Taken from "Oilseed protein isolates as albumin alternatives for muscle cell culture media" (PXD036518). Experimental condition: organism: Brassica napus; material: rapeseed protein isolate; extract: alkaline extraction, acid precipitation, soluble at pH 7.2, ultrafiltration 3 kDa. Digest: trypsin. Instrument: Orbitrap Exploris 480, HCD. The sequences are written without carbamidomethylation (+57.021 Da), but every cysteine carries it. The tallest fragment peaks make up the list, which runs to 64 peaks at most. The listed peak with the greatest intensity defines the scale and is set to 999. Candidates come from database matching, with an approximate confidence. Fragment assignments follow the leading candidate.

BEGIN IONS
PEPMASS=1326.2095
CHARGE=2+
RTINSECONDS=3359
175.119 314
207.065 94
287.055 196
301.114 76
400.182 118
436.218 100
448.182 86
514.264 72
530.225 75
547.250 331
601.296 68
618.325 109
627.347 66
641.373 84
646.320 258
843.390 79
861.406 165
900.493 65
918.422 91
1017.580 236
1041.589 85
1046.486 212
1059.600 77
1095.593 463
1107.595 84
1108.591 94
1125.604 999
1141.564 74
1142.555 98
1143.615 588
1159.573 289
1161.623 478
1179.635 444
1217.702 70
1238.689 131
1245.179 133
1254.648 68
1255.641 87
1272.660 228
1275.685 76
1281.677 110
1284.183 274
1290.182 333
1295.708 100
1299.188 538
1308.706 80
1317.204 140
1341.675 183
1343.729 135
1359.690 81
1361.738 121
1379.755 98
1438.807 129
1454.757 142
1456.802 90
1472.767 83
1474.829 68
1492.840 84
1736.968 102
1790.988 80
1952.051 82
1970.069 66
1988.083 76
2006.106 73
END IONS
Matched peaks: y1 at 175.119, y9 at 1179.635, y11 at 1379.755, y12 at 1492.840, y15 at 1790.988, y17 at 2006.106, b5 at 547.250, b6 at 646.320, b8 at 861.406, b9 at 918.422, b10 at 1046.486, b11 at 1159.573, b12 at 1272.660, b13 at 1359.690, b14 at 1472.767, y9-H2O at 1161.623, y10-NH3 at 1275.685, y11-H2O at 1361.738, y12-H2O at 1474.829, y17-H2O at 1988.083, y19-NH3++ at 1108.591, b5-NH3 at 530.225, b8-H2O at 843.390, b11-H2O at 1141.564, b11-NH3 at 1142.555, b12-H2O at 1254.648, b12-NH3 at 1255.641, b13-H2O at 1341.675, b14-H2O at 1454.757, a6 at 618.325, prec-H2O++ at 1317.204, int. DGQ at 301.114, int. DGQV at 400.182, int. FDGQ at 448.182
Best hit: VFDGQVSQGQLLSIPQGFSVVK[+162.0528]R, outside chance